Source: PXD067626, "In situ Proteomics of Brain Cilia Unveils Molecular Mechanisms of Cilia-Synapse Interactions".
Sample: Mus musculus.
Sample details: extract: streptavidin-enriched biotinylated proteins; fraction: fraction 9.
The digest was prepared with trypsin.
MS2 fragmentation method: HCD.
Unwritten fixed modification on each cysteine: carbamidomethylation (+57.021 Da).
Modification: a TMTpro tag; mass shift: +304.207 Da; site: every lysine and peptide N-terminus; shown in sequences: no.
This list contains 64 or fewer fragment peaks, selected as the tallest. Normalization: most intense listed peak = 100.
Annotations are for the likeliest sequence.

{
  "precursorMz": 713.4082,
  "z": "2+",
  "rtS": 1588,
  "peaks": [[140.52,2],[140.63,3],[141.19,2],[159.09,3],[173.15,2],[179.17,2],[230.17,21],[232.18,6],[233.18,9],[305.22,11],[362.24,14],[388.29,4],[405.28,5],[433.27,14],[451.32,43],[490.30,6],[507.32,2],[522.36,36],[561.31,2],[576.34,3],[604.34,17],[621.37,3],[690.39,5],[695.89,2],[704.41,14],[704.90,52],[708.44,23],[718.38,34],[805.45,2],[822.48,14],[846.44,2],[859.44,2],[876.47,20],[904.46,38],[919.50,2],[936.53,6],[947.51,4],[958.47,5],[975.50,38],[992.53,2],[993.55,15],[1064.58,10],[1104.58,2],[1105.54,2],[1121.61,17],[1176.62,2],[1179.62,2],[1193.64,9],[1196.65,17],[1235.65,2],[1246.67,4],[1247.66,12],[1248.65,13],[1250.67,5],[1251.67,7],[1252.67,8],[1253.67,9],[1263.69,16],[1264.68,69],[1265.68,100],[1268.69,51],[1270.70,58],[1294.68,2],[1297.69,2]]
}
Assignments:
159.09: imm. W
305.22: intact tag
362.24: b1
405.28: a2
433.27: b2
451.32: y1
490.30: b3
522.36: y2
576.34: a4
604.34: b4
690.39: a5
704.41: prec-H2O++
704.90: prec-NH3++
708.44: y3
718.38: b5
805.45: y4-NH3
822.48: y4
876.47: a6
904.46: b6
919.50: y5-NH3
936.53: y5
947.51: a7
958.47: b7-NH3
975.50: b7
993.55: y6
1064.58: y7
Possible peptides:
- GAGNNWAK (99%)
Chemical formula: C51[13C]14H102N14[15N]4O17 | Calculated monoisotopic mass: 1424.8021 Da | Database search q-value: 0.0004 | Neutral mass: 1424.802 Da | Peptide ends: one end was not made by the enzyme | Residues the ladder does not order: none